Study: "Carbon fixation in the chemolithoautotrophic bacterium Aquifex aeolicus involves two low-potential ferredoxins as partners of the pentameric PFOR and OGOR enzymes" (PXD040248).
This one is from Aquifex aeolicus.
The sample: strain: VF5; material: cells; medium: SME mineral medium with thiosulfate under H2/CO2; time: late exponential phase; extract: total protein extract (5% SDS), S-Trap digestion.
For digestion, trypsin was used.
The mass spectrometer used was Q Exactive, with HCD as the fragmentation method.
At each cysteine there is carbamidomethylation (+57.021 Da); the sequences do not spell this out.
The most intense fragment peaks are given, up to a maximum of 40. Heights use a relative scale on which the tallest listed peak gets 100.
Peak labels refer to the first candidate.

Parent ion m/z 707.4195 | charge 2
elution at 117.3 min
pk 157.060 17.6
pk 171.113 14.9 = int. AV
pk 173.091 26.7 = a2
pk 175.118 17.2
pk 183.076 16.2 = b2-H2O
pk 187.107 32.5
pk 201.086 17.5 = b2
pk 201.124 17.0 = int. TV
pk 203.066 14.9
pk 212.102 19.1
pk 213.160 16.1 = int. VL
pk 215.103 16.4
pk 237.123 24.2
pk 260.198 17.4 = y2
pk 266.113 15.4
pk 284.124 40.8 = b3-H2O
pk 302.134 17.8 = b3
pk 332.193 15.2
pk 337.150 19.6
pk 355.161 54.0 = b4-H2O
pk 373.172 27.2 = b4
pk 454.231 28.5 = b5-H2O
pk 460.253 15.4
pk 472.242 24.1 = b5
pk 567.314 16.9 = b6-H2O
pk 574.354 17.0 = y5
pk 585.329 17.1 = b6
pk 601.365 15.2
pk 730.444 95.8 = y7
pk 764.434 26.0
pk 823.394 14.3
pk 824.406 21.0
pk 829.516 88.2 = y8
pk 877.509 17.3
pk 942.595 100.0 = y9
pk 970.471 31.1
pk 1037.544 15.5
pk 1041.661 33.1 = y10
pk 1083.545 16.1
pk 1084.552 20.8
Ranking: {"EATAVLVGVNTVIK": "99%"}
Modifications: none
Elemental formula: C63H112N16O20
Monoisotopic mass: 1412.8239 Da
Error: +0.4 ppm
Matched intensity: 64%
Species: Aquifex aeolicus
Neutral mass: 1412.824 Da
Residues whose order the peaks leave open: E1-A2, G8-V9, N10-V12, I13-K14